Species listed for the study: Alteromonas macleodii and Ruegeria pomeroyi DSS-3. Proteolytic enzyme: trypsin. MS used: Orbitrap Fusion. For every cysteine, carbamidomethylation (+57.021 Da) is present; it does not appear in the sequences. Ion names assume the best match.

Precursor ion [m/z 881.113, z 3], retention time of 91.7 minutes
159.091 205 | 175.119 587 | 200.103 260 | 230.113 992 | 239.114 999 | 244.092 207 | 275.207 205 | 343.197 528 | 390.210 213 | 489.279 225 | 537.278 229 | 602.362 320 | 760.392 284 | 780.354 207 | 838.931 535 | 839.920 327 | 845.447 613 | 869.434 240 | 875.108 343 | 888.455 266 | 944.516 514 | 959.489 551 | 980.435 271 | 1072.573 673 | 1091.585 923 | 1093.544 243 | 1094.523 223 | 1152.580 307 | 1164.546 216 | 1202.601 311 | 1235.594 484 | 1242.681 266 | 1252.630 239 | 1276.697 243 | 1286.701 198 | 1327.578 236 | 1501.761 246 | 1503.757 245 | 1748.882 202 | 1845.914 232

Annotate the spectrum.
* 175.119 = y1 +R
* 390.210 = y3 +NT
* 489.279 = y4 +V
* 602.362 = y5 +L
* 845.447 = y7 +NE
* 944.516 = y8 +V
* 1091.585 = y9 +F
* 1276.697 = y11 +GK
* 760.392 = y13++ +EN
* 1152.580 = y21++
* 1252.630 = y23++ +TV
* 239.114 = b2 +HT
* 537.278 = b5 +VAQ
* 1501.761 = y13-H2O
* 875.108 = precursor-H2O+++
* 200.103 = int(AQ)
* 244.092 = int(EN)

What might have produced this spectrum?
HTVAQANATLDENGKFVNELVNTR
Chance of being right: 99%

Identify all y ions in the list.
y1, y3, y4, y5, y7, y8, y9, y11, y13, y21 and y23.

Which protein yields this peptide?
DNA-directed RNA polymerase subunit beta (rpoB, Q5LMQ5, Ruegeria pomeroyi), residues 634 to 657.

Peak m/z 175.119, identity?
Assignment for m/z 175.119: y1, i.e. the last residue (R), charge 1+.

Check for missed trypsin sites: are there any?
The enzyme failed to cut after K15, giving a count of 1.